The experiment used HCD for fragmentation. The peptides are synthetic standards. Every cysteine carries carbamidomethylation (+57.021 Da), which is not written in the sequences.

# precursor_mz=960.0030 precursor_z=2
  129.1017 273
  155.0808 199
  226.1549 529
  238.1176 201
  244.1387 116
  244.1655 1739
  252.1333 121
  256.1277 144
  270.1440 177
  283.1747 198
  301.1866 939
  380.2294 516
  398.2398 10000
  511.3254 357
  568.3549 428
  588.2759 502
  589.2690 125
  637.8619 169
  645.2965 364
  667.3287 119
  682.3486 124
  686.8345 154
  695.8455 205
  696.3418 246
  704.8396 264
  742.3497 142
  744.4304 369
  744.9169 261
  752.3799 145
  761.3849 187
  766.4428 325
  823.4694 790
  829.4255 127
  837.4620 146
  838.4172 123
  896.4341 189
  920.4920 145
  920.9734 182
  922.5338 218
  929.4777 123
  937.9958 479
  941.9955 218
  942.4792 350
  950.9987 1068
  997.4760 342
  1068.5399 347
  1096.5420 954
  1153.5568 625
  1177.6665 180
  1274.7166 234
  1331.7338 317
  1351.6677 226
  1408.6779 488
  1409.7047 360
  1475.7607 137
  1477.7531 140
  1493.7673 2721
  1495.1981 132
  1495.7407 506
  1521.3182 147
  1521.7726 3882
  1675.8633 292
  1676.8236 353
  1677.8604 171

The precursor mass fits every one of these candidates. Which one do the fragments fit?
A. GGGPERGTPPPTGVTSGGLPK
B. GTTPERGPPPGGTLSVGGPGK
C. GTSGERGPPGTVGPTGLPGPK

C, namely GTSGERGPPGTVGPTGLPGPK. Matched b and y fragment ions: 3 for A, 1 for B and 28 for C.

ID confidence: 99%
Assigned peaks:
244.1655 y(2)
301.1866 y(3)
398.2398 y(4)
511.3254 y(5)
568.3549 y(6)
766.4428 y(8)
823.4694 y(9)
922.5338 y(10)
1177.6665 y(13)
1274.7166 y(14)
637.8619 y(14)²⁺
1331.7338 y(15)
744.4304 y(16)²⁺
837.4620 y(18)²⁺
588.2759 b(6)
645.2965 b(7)
742.3497 b(8)
896.4341 b(10)
997.4760 b(11)
1096.5420 b(12)
1153.5568 b(13)
1351.6677 b(15)
1408.6779 b(16)
704.8396 b(16)²⁺
1521.7726 b(17)
761.3849 b(17)²⁺
1675.8633 b(19)
838.4172 b(19)²⁺
129.1017 y(1)-H2O
226.1549 y(2)-H2O
283.1747 y(3)-H2O
380.2294 y(4)-H2O
667.3287 b(15)-H2O²⁺
695.8455 b(16)-H2O²⁺
696.3418 b(16)-NH3²⁺
752.3799 b(17)-H2O²⁺
829.4255 b(19)-H2O²⁺
1068.5399 a(12)
1493.7673 a(17)
950.9987 precursor-H2O²⁺
155.0808 internal-GP
238.1176 internal-PGT-H2O
252.1333 internal-GPP
256.1277 internal-PGT